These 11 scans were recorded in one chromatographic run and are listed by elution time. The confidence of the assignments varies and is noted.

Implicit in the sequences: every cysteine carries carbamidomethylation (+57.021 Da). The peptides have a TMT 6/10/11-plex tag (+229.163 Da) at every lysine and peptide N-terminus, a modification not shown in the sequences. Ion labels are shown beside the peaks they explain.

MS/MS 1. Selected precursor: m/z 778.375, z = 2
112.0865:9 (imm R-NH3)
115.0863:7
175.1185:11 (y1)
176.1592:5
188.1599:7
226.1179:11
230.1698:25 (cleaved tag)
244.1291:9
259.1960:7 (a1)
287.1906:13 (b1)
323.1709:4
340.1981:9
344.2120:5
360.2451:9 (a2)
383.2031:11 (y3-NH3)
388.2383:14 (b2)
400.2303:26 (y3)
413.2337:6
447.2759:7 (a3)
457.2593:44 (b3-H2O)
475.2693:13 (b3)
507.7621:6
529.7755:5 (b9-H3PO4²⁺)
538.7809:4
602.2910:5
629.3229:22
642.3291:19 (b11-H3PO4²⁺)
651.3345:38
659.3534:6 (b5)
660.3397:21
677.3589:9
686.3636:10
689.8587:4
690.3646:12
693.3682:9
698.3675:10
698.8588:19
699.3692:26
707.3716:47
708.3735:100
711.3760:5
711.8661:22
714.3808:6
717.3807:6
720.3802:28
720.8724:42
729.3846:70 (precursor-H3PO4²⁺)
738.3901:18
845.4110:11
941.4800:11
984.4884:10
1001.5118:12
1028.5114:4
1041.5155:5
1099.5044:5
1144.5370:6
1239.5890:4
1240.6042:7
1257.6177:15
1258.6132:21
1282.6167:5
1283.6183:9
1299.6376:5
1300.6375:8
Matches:
#1 GTSPSS(+79.97)SSRPQR, 30%
#2 GTSPSSSS(+79.97)RPQR, 25%
#3 GTSPSSS(+79.97)SRPQR, 25%
#4 GTS(+79.97)PSSSSRPQR, 15%
Positional isomers that this scan does not fully resolve.

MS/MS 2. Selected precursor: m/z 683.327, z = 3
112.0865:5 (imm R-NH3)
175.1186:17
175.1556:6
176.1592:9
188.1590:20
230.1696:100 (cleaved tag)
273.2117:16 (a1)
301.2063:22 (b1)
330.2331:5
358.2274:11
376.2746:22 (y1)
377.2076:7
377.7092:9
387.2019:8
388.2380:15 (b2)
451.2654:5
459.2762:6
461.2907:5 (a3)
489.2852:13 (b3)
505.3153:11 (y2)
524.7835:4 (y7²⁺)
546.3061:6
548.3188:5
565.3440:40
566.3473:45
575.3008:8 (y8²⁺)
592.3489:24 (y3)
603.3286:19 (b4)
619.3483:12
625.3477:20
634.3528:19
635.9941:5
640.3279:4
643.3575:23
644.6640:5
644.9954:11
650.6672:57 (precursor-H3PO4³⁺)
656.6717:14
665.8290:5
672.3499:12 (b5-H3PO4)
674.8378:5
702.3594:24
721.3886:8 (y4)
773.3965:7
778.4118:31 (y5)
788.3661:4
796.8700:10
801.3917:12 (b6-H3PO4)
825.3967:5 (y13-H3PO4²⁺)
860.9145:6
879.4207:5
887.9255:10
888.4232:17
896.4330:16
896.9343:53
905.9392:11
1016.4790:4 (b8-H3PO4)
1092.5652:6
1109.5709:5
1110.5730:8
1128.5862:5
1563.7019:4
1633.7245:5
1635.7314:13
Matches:
#1 ASTNS(+79.97)ETNRGESEK, 95%

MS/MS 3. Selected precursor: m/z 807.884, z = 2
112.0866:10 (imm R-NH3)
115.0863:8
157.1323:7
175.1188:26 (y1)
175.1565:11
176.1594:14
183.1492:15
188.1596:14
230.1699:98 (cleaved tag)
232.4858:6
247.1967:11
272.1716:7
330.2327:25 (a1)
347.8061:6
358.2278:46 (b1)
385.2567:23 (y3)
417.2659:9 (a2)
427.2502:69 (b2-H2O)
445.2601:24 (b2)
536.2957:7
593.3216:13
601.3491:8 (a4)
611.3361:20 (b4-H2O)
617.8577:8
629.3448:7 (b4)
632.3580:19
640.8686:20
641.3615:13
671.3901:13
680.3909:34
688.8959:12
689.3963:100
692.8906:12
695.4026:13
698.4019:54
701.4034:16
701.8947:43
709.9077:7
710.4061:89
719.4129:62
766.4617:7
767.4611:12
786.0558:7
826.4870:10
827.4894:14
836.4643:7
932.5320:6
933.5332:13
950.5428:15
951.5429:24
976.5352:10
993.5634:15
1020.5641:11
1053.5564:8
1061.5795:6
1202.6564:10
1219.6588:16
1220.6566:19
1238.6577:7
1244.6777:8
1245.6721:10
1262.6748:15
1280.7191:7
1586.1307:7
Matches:
#1 QSPSPS(+79.97)T(+79.97)RPIR, 70%
#2 QSPS(+79.97)PS(+79.97)TRPIR, 15%
#3 QSPS(+79.97)PST(+79.97)RPIR, 10%
Positional isomers that this scan does not fully resolve.

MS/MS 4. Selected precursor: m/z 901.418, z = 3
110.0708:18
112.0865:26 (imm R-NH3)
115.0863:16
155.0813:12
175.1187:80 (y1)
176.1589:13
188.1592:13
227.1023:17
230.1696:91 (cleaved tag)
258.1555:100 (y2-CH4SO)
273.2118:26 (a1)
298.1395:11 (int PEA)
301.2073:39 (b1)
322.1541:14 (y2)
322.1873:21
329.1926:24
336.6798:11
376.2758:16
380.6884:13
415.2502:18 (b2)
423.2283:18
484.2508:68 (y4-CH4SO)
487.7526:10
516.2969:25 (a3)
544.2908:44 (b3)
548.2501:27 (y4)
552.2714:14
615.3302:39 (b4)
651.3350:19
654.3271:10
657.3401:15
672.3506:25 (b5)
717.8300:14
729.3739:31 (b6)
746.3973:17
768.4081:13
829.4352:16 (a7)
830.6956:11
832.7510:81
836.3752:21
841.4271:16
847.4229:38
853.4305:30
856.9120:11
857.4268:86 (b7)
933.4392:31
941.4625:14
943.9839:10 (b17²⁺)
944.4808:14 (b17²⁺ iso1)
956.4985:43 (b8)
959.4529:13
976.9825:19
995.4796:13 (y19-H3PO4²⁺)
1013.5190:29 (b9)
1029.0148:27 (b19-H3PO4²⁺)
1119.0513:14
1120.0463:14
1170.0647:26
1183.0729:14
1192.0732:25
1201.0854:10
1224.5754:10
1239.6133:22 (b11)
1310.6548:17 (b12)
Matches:
#1 ANEAGGQVGPEAPRPPETS(+79.97)PEM(+15.99)R, 85%
#2 ANEAGGQVGPEAPRPPET(+79.97)SPEM(+15.99)R, 10%
Positional isomers that this scan does not fully resolve.

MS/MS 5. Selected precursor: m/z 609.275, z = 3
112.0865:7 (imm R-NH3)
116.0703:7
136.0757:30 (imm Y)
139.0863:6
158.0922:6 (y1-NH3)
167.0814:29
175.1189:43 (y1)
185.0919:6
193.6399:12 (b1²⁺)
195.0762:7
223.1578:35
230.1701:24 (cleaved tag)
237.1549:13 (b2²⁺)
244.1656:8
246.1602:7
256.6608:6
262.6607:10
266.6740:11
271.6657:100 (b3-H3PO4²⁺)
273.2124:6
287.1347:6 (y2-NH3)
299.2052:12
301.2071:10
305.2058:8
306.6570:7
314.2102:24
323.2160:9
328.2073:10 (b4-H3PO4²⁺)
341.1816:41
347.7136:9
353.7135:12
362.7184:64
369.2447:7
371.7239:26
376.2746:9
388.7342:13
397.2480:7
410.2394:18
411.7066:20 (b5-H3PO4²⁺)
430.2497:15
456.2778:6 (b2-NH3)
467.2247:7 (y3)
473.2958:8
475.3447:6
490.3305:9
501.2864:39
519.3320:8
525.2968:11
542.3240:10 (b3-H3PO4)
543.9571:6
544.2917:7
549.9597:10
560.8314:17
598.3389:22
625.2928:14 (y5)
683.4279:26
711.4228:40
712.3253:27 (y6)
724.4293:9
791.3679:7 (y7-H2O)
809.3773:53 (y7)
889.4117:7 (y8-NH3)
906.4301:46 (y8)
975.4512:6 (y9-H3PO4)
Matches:
#1 RSS(+79.97)LS(+79.97)PPSSAYER, 98%

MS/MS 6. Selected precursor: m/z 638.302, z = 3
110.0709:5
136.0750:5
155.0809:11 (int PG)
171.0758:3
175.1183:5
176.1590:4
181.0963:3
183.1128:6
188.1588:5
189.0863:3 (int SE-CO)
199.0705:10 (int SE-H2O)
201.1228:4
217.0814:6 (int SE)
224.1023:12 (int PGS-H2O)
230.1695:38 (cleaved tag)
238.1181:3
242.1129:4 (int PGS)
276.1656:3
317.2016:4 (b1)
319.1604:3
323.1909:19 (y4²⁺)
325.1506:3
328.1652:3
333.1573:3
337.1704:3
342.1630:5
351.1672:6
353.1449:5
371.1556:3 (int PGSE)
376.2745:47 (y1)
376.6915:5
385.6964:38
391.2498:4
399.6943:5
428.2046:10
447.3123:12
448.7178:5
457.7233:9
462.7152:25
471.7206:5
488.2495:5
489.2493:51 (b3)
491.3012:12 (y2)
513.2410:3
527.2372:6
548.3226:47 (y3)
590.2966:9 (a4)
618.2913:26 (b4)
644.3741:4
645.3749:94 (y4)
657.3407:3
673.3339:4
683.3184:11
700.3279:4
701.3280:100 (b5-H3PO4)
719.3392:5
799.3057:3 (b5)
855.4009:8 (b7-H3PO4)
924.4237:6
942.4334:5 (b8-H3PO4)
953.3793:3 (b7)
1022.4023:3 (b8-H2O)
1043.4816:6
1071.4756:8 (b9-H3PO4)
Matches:
#1 SGDET(+79.97)PGSEVPGDK, 99%

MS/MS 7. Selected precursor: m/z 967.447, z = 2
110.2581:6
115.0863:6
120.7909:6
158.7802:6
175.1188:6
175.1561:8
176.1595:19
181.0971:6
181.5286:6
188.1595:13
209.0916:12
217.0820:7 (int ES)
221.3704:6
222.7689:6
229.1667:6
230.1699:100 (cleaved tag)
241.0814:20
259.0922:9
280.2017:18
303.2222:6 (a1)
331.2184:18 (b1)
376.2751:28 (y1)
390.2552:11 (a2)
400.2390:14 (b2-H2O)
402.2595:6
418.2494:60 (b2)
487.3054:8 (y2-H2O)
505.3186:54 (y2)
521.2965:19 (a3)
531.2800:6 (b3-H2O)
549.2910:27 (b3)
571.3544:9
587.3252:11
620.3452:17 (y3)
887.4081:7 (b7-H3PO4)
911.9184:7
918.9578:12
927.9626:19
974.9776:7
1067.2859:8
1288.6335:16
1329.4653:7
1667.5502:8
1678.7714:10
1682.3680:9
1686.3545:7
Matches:
#1 TSMPS(+79.97)GDESIDEK, 90%
#2 TSMPSGDES(+79.97)IDEK, 10%
Positional isomers that this scan does not fully resolve.

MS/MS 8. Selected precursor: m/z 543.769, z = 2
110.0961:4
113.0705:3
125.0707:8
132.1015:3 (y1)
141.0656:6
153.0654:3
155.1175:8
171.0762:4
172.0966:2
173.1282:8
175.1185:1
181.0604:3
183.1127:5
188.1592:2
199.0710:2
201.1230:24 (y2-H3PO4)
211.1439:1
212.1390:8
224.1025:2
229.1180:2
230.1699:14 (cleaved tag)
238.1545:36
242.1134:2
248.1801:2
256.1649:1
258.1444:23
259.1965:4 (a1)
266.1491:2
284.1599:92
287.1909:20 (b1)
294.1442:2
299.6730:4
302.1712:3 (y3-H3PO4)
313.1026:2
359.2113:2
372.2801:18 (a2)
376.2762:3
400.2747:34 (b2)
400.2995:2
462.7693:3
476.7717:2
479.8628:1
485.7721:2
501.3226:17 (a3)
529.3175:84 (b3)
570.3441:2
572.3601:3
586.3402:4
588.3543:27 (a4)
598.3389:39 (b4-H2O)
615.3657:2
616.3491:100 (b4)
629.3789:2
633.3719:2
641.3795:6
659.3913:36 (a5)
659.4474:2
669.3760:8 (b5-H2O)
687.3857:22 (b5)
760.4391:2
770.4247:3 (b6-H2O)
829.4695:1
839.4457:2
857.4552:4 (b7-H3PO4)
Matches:
#1 GLESATS(+79.97)L, 85%
#2 GLESAT(+79.97)SL, 15%
Positional isomers that this scan does not fully resolve.

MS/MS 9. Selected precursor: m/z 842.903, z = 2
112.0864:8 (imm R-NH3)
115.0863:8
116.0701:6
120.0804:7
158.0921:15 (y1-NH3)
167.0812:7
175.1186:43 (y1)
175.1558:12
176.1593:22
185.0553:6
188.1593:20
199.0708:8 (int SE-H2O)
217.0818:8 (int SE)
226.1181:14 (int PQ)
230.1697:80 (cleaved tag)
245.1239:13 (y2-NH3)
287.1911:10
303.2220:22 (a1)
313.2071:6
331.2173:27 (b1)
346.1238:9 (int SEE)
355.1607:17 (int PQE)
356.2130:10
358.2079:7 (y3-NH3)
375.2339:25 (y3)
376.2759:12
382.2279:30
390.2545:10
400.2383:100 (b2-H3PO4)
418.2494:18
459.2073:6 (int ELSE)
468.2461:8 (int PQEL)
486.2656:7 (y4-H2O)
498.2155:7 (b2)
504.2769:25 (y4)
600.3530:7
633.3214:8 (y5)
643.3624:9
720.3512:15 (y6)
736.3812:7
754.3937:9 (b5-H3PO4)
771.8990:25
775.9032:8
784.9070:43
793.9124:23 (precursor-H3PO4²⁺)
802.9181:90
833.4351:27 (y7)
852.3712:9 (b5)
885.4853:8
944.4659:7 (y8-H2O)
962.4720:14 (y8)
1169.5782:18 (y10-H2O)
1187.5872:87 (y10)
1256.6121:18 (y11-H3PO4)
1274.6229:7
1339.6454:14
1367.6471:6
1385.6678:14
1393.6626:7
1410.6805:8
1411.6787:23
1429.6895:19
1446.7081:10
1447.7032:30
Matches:
#1 TS(+79.97)PQELSEELSR, 99%

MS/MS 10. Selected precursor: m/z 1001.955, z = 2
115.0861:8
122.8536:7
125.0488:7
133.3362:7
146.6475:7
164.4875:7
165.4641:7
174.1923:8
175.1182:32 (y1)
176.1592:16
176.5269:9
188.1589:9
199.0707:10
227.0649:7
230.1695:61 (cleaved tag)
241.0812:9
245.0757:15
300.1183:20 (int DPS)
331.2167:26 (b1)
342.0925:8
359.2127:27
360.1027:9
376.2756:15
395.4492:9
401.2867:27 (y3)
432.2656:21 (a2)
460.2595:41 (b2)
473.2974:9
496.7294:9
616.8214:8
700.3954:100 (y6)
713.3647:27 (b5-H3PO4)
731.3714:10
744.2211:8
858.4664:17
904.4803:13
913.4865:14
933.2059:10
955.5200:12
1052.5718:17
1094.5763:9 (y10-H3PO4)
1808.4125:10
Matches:
#1 TEPSS(+79.97)PLS(+79.97)DPSDIIR, 70%
#2 TEPS(+79.97)SPLS(+79.97)DPSDIIR, 20%
Positional isomers that this scan does not fully resolve.

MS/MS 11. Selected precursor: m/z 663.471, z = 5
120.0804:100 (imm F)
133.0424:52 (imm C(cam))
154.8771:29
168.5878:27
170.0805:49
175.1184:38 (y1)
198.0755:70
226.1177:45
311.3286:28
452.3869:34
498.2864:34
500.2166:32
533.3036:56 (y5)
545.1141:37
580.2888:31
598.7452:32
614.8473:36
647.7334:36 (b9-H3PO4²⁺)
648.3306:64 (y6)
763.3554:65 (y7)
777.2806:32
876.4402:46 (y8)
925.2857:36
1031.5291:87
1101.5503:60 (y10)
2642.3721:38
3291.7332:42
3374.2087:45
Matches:
#1 AM(+15.99)DNHS(+79.97)DS(+79.97)EEELAAFCPQLDDSTVAR, 90%

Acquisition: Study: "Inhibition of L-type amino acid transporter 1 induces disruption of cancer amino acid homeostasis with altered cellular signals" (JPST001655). Organism of origin: Homo sapiens. Phosphoproteomics of three human biliary tract cancer cell lines treated briefly with the LAT1 inhibitor JPH203 versus untreated controls. Cells were treated for 15 or 30 minutes to find immediate phosphorylation signaling changes. Experimental condition: material: biliary tract cancer cells; strain: KKU-100; time: 30 min; extract: Fe(III)-IMAC phosphopeptide enrichment. Enzyme used for proteolysis: trypsin. The experiment used Q Exactive as its mass spectrometer.